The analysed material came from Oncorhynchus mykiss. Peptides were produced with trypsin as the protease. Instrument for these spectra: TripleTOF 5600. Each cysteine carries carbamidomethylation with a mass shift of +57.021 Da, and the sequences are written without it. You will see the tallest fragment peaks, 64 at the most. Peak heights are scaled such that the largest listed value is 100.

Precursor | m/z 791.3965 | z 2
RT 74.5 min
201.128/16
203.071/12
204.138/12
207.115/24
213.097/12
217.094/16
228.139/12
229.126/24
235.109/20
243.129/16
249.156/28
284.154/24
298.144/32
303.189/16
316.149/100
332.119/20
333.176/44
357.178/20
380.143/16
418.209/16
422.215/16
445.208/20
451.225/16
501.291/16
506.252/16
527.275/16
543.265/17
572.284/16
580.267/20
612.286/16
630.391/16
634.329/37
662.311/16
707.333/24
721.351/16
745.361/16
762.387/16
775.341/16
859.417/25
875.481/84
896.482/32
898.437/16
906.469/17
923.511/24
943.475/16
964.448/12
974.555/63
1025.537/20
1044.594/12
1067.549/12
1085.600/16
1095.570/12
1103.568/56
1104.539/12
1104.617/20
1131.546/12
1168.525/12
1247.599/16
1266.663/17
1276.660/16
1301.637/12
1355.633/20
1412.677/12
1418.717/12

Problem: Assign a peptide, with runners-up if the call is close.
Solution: SDLYEVLQSTLEGK [strong, 90%]

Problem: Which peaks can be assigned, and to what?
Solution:
y2 204.138
y3 333.176
y6 634.329
y7 762.387
y8 875.481
y9 974.555
y11 1266.663
b3 316.149
b6 707.333
y7-NH3 745.361
y10-H2O 1085.600
b3-H2O 298.144

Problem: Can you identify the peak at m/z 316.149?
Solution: For m/z 316.149, the assignment is b3: the first 3 residues (SDL), charge 1+.